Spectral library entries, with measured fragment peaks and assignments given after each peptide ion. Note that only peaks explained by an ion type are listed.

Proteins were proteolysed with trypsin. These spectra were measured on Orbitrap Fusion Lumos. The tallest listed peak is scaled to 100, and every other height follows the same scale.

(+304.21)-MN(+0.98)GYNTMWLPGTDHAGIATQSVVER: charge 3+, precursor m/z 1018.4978
(159.0915, 47) (imm(W))
(305.2140, 17) (whole tag)
(371.1547, 19) (int PGTD)
(408.2575, 10) (a1)
(436.2539, 25) (b1)
(508.2150, 14) (int PGTDH)
(551.2832, 47) (b2)
(608.3008, 16) (b3)
(771.3693, 21) (b4)
(810.4073, 12) (y16-H2O 2+)
(818.4333, 21) (y7)
(819.4137, 73) (y16 2+)
(866.9470, 11) (y17-H2O 2+)
(885.4133, 19) (b5)
(889.4660, 42) (y8)
(986.4557, 40) (b6)
(1059.5837, 56) (y10)
(1117.4957, 78) (b7)
(1130.6058, 42) (y11)
(1267.6765, 51) (y12)
(1303.5781, 29) (b8)
(1416.6615, 24) (b9)
(1540.7788, 16) (y15)
(1637.8199, 100) (y16)
(1750.9015, 14) (y17)
Reliability: almost certain, 99%

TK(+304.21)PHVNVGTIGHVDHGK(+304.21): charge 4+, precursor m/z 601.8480
(110.0711, 36) (imm(H))
(207.1245, 14) (int PH-CO)
(209.1399, 10) (int HV-CO)
(235.1185, 45) (int PH)
(237.1347, 9) (int HV)
(305.2159, 18) (whole tag)
(323.2036, 20) (y3 2+)
(334.1891, 9) (int PHV)
(380.7194, 19) (y4 2+)
(384.7369, 45) (b4 2+)
(430.2519, 7) (y5 2+)
(448.2314, 8) (int PHVN)
(451.3220, 15) (y1)
(490.3325, 10) (y2-H2O)
(491.2944, 12) (b6 2+)
(498.7822, 9) (y6 2+)
(506.3640, 9) (a2)
(508.3417, 47) (y2)
(517.3337, 11) (b2-NH3)
(527.2911, 12) (y7 2+)
(534.3569, 100) (b2)
(610.8607, 11) (b9-H2O 2+)
(624.3523, 14) (y15 3+)
(645.3994, 26) (y3)
(662.8647, 33) (y10 2+)
(704.9196, 13) (b11 2+)
(712.4109, 9) (y11 2+)
(712.9072, 9) (y11 2+ M+1)
(760.4268, 34) (y4)
(769.4221, 46) (y12 2+)
(818.9631, 16) (y13 2+)
(819.4630, 19) (y13 2+ M+1)
(859.5030, 13) (y5)
(880.4966, 6) (b14 2+)
(936.0140, 6) (y15 2+)
(1053.5829, 11) (y7)
Reliability: almost certain, 99%

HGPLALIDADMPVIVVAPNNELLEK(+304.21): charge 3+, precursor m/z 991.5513
(169.1326, 11) (int PV-CO)
(197.1277, 19) (int PV)
(212.1021, 7) (int PN)
(213.1582, 3) (int VI)
(305.2138, 3) (whole tag)
(310.2117, 8) (int PVI)
(326.1452, 7) (int PNN)
(357.1740, 4) (int NEL)
(409.2795, 7) (int PVIV)
(415.1806, 3) (int IDAD)
(451.3190, 38) (y1)
(455.1873, 21) (int PNNE)
(476.2607, 7) (b5)
(502.2604, 12) (b10 2+)
(562.3547, 4) (y2-H2O)
(567.7823, 11) (b11 2+)
(580.3598, 41) (y2)
(589.3433, 14) (b6)
(616.3074, 33) (b12 2+)
(630.8582, 11) (y8 2+)
(665.8398, 19) (b13 2+)
(693.4438, 42) (y3)
(702.4258, 19) (b7)
(722.3850, 7) (b14 2+)
(806.5264, 21) (y4)
(817.4553, 8) (b8)
(888.4877, 7) (b9)
(935.5760, 5) (y5)
(1003.5157, 45) (b10)
(1049.6135, 7) (y6)
(1116.5446, 4) (b11-H2O)
(1134.5563, 100) (b11)
(1163.6534, 5) (y7)
(1243.6884, 4) (y8-NH3)
(1260.7047, 49) (y8)
(1330.6744, 44) (b13)
(1443.7606, 12) (b14)
(1542.8304, 9) (b15)
(1641.8850, 6) (b16)
(1712.9323, 9) (b17)
Reliability: almost certain, 99%

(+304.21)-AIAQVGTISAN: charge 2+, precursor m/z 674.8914
(159.0764, 5) (int GT)
(200.1032, 3) (int AQ)
(204.0978, 5) (y2)
(291.1301, 4) (y3)
(305.2145, 3) (whole tag)
(376.2517, 14) (b1)
(461.3413, 2) (a2)
(489.3361, 30) (b2)
(560.3732, 34) (b3)
(660.4373, 6) (a4)
(688.4316, 100) (b4)
(759.5034, 3) (a5)
(770.4746, 2) (b5-NH3)
(771.3974, 2) (y8-H2O)
(787.4998, 29) (b5)
(827.4960, 2) (b6-NH3)
(844.5213, 15) (b6)
(917.5721, 3) (a7)
(927.5573, 29) (b7-H2O)
(945.5687, 16) (b7)
(1040.6464, 1) (b8-H2O)
(1058.6565, 1) (b8)
Reliability: almost certain, 99%